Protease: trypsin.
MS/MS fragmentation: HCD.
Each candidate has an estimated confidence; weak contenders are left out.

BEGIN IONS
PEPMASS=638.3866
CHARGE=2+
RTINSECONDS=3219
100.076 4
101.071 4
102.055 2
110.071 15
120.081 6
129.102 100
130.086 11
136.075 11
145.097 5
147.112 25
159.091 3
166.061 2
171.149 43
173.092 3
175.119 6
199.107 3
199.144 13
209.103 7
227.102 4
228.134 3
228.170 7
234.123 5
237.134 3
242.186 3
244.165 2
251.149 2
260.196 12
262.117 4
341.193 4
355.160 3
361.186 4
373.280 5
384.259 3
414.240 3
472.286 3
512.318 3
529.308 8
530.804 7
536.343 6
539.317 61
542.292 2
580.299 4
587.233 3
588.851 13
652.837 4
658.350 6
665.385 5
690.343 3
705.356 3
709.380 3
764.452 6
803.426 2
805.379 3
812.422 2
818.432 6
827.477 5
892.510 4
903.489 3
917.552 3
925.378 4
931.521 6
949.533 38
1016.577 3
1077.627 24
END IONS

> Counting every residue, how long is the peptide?
Its length is 11 residues.

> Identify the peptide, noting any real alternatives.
{"VVKGQVEYLLK": "99%"}

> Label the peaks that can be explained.
129.102: y1-H2O; 539.317: y9++; 171.149: a2; 949.533: y8; 147.112: y1; 1077.627: y9; 199.144: b2; 588.851: y10++; 260.196: y2; 136.075: imm Y; 130.086: y1-NH3; 228.170: VK internal; 530.804: y9-NH3++; 764.452: y6; 931.521: y8-H2O; 536.343: y4; 373.280: y3; 665.385: y5; 101.071: imm Q; 892.510: y7; 1016.577: b9; 512.318: b5; 242.186: y2-H2O; 228.134: QV internal; 384.259: b4; 903.489: b8; 102.055: imm E